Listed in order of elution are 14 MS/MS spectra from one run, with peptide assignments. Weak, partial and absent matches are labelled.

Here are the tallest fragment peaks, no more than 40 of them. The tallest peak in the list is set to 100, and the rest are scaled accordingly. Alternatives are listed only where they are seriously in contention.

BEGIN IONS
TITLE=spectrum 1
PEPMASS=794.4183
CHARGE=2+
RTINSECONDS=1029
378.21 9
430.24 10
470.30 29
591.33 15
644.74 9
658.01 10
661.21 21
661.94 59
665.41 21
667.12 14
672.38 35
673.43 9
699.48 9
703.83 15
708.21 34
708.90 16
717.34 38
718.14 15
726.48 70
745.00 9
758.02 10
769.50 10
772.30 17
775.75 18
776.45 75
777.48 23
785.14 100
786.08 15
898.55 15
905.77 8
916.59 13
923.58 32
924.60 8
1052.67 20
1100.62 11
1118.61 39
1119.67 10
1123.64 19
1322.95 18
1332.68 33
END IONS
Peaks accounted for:
- 470.30: y4
- 672.38: y6 +SD
- 923.58: y8 +K[Label:13C(6)15N(2)]D
- 1052.67: y9 +E
- 1123.64: y10 +A
- 661.94: y12^2 +AQ
- 726.48: y13^2 +E
- 665.41: b6
- 916.59: b8 +K[Label:13C(6)15N(2)]D
- 1118.61: b10 +SD
- 1332.68: b12 +TL
- 667.12: b12^2
- 769.50: y7-18
- 898.55: b8-18
- 1100.62: b10-18
- 717.34: b13^2 or y13-18^2
- 785.14: p-18^2
- 673.43: y6 isotope
- 924.60: y8 isotope
- 1119.67: b10 isotope
Matches:
- K[Label:13C(6)15N(2)]EAQAEK[Label:13C(6)15N(2)]DSDTLTK[Label:13C(6)15N(2)] (0.99)

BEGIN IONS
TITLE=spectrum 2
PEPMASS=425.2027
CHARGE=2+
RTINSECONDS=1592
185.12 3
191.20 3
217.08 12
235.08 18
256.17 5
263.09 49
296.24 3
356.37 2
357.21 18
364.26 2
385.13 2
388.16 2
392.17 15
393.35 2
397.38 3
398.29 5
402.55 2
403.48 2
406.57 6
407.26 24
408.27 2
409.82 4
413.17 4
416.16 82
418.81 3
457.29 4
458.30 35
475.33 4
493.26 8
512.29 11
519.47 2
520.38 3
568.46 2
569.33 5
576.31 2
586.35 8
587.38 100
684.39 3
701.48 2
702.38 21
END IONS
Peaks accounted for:
- 185.12: y1 +R[Label:13C(6)15N(4)]
- 256.17: y2 +A
- 357.21: y3 +T
- 458.30: y4 +T
- 587.38: y5 +E
- 702.38: y6 +D
- 263.09: b2 +FD
- 392.17: b3 +E
- 493.26: b4 +T
- 569.33: y5-18
- 684.39: y6-18
- 475.33: b4-18
- 235.08: a2
- 364.26: a3
- 416.16: p-18^2
- 393.35: b3 isotope
Matches:
- FDETTAR[Label:13C(6)15N(4)] (0.99)

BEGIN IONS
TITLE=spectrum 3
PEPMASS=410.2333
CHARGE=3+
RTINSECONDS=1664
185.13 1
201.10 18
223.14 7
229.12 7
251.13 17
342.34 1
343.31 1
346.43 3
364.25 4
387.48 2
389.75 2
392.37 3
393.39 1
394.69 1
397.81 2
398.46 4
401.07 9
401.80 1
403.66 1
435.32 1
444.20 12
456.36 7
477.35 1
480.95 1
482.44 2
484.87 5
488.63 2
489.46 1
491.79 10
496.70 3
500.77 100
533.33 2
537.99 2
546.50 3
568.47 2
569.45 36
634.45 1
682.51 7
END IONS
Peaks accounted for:
- 444.20: y7^2
- 500.77: y8^2 +I
- 229.12: b2 +DI
- 537.99: b9^2
- 491.79: y8-18^2
- 201.10: a2
Matches:
- DIITDEDK[Label:13C(6)15N(2)]K[Label:13C(6)15N(2)]K[Label:13C(6)15N(2)] (0.45)

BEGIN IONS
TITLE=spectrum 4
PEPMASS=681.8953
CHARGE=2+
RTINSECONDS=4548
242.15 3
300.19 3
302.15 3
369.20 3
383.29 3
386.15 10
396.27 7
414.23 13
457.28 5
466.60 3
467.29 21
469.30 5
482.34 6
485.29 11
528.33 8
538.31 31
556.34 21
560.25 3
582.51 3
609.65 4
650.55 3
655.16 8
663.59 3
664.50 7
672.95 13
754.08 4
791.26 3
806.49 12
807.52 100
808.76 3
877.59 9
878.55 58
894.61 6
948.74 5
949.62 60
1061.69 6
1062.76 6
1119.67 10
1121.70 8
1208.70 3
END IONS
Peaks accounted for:
- 242.15: y2 +SK[Label:13C(6)15N(2)]
- 469.30: y4 +NI
- 582.51: y5 +I
- 807.52: y7 +PQ
- 878.55: y8 +A
- 949.62: y9 +A
- 1062.76: y10 +L
- 1119.67: y11 +G
- 414.23: b5
- 485.29: b6 +A
- 556.34: b7 +A
- 894.61: b10 +PQI
- 1121.70: b12 +NI
- 1208.70: b13 +S
- 396.27: b5-18
- 467.29: b6-18
- 538.31: b7-18
- 877.59: b10-17
- 386.15: a5
- 457.28: a6
- 528.33: a7
- 672.95: p-18^2
Matches:
- SGVGLAAPQINISK[Label:13C(6)15N(2)] (0.99)

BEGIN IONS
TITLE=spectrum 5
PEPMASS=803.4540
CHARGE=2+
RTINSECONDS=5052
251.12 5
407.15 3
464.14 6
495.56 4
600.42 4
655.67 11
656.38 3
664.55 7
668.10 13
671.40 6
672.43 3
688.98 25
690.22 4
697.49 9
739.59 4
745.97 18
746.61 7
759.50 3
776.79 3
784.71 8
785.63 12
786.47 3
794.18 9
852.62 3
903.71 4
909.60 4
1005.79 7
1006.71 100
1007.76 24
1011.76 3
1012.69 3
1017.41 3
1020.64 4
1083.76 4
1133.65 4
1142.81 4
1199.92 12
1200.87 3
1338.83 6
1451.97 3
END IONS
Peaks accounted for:
- 1006.71: y9
- 1142.81: y10 +K[Label:13C(6)15N(2)]
- 1199.92: y11 +G
- 664.55: y12^2 +Q
- 745.97: y13^2 +Y
- 407.15: b3 +DYQ
- 464.14: b4 +G
- 600.42: b5 +K[Label:13C(6)15N(2)]
- 1338.83: b12
- 1451.97: b13 +L
- 251.12: a2
- 697.49: y6 or b6
- 1007.76: y9 isotope
- 1200.87: y11 isotope
Matches:
- DYQGK[Label:13C(6)15N(2)]PLVC[Carbamidomethyl]VGILK[Label:13C(6)15N(2)] (0.99)

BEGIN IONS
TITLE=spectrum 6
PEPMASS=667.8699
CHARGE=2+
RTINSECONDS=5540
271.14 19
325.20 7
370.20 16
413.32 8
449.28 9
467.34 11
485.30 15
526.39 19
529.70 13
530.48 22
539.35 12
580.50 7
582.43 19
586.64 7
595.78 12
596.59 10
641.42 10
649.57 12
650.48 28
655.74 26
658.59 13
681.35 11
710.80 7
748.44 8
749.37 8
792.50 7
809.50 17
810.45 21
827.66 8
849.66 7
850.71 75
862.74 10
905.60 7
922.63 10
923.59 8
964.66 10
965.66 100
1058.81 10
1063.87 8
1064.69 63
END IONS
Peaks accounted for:
- 413.32: y3 +IDR[Label:13C(6)15N(4)]
- 526.39: y4 +L
- 850.71: y7 +PNI
- 965.66: y8 +D
- 1064.69: y9 +V
- 271.14: b3 +GNV
- 370.20: b4 +V
- 485.30: b5 +D
- 582.43: b6 +P
- 809.50: b8 +NI
- 922.63: b9 +L
- 467.34: b5-18
- 792.50: b8-17
- 905.60: b9-17
Matches:
- GNVVDPNILIDR[Label:13C(6)15N(4)] (0.99)

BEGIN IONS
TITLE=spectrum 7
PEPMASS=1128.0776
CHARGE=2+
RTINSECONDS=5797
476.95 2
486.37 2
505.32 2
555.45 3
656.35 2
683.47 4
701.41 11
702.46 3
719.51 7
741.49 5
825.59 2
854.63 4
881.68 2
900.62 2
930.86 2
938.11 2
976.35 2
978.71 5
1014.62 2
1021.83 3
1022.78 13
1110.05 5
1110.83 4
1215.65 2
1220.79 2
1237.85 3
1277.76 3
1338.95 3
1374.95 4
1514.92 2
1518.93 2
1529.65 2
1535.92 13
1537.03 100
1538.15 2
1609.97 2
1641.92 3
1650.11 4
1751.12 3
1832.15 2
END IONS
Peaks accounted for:
- 555.45: y4
- 741.49: y6 +GE
- 854.63: y7 +I
- 1022.78: y9 +PA
- 1237.85: y11 +SQ
- 1338.95: y12 +T
- 1537.03: y14 +PT
- 1650.11: y15 +I
- 825.59: y15^2
- 1751.12: y16 +T
- 505.32: b5
- 719.51: b7 +TI
- 1514.92: b15
- 1220.79: y11-17
- 1518.93: y14-18
- 701.41: b7-18
- 900.62: b9-17
- 1215.65: b12-18
- 1538.15: y14 isotope
Matches:
- MASSQTIPTTSQPAIGEWITK[Label:13C(6)15N(2)] (0.90)

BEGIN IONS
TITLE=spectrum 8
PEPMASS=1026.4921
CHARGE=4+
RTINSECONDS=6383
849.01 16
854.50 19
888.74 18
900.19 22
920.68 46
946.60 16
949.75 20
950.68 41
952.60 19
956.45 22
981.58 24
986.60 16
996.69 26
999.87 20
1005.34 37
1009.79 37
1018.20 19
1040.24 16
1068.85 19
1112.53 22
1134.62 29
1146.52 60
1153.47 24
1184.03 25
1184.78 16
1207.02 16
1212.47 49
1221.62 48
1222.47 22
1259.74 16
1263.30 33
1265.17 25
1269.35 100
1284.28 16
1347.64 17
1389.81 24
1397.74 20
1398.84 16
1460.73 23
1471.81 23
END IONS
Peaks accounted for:
- 854.50: y7
- 1460.73: y13
- 1153.47: y21^2
- 1389.81: y26^2
- 900.19: b17^2
- 950.68: b18^2 +T
- 849.01: b24^3
- 1221.62: b35^3
Matches:
- YK[Label:13C(6)15N(2)]GIDAIGQAYHSGDTITGSTVHYVDSGMDTGEIIEQR[Label:13C(6)15N(4)] (0.75)

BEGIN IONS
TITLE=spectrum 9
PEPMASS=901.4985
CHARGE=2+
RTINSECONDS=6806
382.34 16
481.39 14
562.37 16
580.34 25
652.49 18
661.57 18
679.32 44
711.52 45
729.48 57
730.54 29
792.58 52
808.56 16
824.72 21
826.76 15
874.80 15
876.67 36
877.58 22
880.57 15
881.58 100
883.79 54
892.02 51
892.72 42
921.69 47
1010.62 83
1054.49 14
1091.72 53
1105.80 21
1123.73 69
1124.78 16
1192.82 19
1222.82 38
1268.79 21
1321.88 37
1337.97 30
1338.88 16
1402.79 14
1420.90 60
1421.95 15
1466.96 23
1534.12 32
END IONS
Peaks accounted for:
- 382.34: y3 +LNK[Label:13C(6)15N(2)]
- 481.39: y4 +V
- 711.52: y6 +TE
- 824.72: y7 +L
- 881.58: y8 +G
- 1010.62: y9 +E
- 1123.73: y10 +L
- 1222.82: y11 +V
- 1337.97: y12 +D
- 1466.96: y13 +E
- 580.34: b5
- 679.32: b6 +V
- 792.58: b7 +L
- 921.69: b8 +E
- 1091.72: b10 +GL
- 1192.82: b11 +T
- 1321.88: b12 +E
- 1420.90: b13 +V
- 1534.12: b14 +L
- 1105.80: y10-18
- 562.37: b5-18
- 661.57: b6-18
- 1402.79: b13-18
- 892.02: p-18^2
- 1124.78: y10 isotope
- 1338.88: y12 isotope
- 1421.95: b13 isotope
Matches:
- K[Label:13C(6)15N(2)]AQEDVLEGLTEVLNK[Label:13C(6)15N(2)] (0.99)

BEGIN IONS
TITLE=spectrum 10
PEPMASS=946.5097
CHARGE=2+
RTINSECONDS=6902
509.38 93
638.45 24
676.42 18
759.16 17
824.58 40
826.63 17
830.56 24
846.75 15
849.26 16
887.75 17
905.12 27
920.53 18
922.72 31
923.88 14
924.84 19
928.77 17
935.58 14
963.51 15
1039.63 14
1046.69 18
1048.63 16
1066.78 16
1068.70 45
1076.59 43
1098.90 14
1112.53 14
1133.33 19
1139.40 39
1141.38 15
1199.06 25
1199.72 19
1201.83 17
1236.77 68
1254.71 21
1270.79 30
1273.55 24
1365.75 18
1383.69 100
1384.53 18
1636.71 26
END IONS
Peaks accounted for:
- 509.38: y5
- 638.45: y6 +E
- 824.58: y8 +SV
- 1066.78: y10 +LE
- 826.63: b8
- 1068.70: b10 +LE
- 1254.71: b12 +SV
- 1383.69: b13 +E
- 1636.71: b16 +PGV
- 935.58: y9-18
- 1048.63: y10-18
- 1236.77: b12-18
- 1365.75: b13-18
- 1384.53: b13 isotope
Matches:
- AIEIAEQALESVEPGVTK[Label:13C(6)15N(2)] (0.90)

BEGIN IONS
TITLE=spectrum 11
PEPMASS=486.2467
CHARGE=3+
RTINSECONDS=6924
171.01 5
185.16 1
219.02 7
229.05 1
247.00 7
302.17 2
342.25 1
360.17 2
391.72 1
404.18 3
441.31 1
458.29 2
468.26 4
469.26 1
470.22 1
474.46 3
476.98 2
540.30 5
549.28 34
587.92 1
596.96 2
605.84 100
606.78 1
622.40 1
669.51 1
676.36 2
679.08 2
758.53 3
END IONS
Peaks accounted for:
- 549.28: y9^2
- 605.84: y10^2 +I
- 247.00: b2 +DM
- 360.17: b3 +I
- 540.30: y9-18^2
- 596.96: y10-18^2
- 219.02: a2
Matches:
- DMIESVLHTEFK[Label:13C(6)15N(2)] (0.99)

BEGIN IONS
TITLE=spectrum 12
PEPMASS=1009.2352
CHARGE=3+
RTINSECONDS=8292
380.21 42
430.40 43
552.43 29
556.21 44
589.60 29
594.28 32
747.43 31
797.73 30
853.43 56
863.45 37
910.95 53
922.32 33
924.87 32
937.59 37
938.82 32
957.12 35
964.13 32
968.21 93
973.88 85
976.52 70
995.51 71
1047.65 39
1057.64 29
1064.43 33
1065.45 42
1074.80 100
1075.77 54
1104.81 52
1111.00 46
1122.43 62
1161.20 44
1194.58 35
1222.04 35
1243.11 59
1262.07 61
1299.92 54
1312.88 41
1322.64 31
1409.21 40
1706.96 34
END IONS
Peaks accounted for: nothing assigned
Matches: unassigned

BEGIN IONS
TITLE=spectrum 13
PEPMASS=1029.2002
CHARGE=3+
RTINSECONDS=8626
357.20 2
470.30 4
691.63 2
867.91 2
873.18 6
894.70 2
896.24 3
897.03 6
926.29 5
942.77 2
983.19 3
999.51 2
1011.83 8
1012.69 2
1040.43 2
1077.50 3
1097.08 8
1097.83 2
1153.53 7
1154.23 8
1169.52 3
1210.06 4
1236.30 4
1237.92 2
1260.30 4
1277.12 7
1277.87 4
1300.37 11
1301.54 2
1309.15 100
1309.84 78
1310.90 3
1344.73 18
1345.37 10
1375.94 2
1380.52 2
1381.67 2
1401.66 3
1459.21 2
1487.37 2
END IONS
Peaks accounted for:
- 1380.52: y12
- 1260.30: y22^2
- 1309.15: y23^2 +P
- 470.30: b5
- 894.70: b9
- 1097.83: b20^2
Matches:
- LGDLAPTLLDLLNVEQPEDM[Oxidation]TGESLIK[Label:13C(6)15N(2)]H (0.90)

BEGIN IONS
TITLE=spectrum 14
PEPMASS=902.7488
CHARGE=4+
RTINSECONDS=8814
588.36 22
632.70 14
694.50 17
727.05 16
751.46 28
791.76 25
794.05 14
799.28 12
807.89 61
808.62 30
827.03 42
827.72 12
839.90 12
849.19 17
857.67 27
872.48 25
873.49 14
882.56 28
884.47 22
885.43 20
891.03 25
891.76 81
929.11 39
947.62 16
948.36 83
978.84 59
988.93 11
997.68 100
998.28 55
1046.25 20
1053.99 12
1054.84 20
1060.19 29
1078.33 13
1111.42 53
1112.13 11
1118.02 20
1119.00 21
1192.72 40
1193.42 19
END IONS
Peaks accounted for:
- 727.05: y14^2
- 791.76: y15^2 +E
- 827.03: y16^2 +A
- 891.76: y17^2 +E
- 948.36: y18^2 +L
- 997.68: y19^2 +V
- 1192.72: y22^2 +YNI
- 1060.19: y29^3
- 694.50: b12^2
- 807.89: b14^2 +NI
- 857.67: b15^2 +V
- 978.84: b17^2 +LE
- 751.46: b13^2 or y7-17
- 1053.99: y20^2 or y29-18^3
- 1111.42: b10 or y21^2
Matches:
- FGEPSK[Label:13C(6)15N(2)]EAQEIYNIVLEAETSAIQAIK[Label:13C(6)15N(2)]PGIPLK[Label:13C(6)15N(2)] (0.90)

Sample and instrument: The specimen is from Staphylococcus aureus subsp. aureus str. Newman. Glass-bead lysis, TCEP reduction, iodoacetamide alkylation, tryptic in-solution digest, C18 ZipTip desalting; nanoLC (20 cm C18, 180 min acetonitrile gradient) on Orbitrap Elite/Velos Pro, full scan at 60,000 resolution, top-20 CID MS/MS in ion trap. Proteins were digested with trypsin. Fragmentation was carried out by CID. MS2 resolution: low (0.5 m/z tolerance).